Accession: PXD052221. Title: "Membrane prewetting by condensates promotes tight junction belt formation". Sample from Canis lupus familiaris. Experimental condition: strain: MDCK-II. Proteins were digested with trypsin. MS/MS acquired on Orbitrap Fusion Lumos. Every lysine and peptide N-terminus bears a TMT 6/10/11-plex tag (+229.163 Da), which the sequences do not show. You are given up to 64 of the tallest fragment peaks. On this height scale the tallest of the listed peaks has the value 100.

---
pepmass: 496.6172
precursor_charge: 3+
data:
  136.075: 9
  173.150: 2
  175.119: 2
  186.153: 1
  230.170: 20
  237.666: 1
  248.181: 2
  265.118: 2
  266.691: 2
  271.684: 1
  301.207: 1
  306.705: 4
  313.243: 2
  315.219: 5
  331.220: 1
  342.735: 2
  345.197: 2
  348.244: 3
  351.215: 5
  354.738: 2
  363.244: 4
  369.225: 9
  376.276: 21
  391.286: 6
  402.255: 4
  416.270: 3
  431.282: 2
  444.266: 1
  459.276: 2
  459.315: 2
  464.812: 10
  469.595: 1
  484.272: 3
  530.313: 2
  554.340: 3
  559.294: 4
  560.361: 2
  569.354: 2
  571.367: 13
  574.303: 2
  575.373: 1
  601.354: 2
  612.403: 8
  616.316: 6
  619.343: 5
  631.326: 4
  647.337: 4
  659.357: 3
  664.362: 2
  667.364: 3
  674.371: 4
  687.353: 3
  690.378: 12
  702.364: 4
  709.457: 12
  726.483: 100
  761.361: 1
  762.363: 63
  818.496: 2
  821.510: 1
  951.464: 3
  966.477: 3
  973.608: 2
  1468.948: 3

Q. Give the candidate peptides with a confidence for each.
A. TH(ox)YDPPRK (confidence 0.90)

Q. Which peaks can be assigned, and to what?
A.
m/z 136.075: imm Y
m/z 230.170: cleaved tag
m/z 266.691: y(2)^2+
m/z 306.705: y(3)-NH3^2+
m/z 315.219: y(3)^2+
m/z 331.220: b(1)
m/z 351.215: PPR internal
m/z 376.276: y(1)
m/z 484.272: b(2)
m/z 612.403: y(3)-NH3
m/z 619.343: a(3)
m/z 647.337: b(3)
m/z 709.457: y(4)-NH3
m/z 726.483: y(4)
m/z 762.363: b(4)

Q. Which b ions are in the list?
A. b1, b2, b3 and b4.

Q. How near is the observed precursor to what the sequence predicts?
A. Using the theoretical m/z of 496.6172, one obtains an error of 0.0 ppm.

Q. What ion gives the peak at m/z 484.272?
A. At m/z 484.272: b(2), corresponding to the first 2 residues (TH), charge 1+.

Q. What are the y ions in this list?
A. y1, y2, y3 and y4.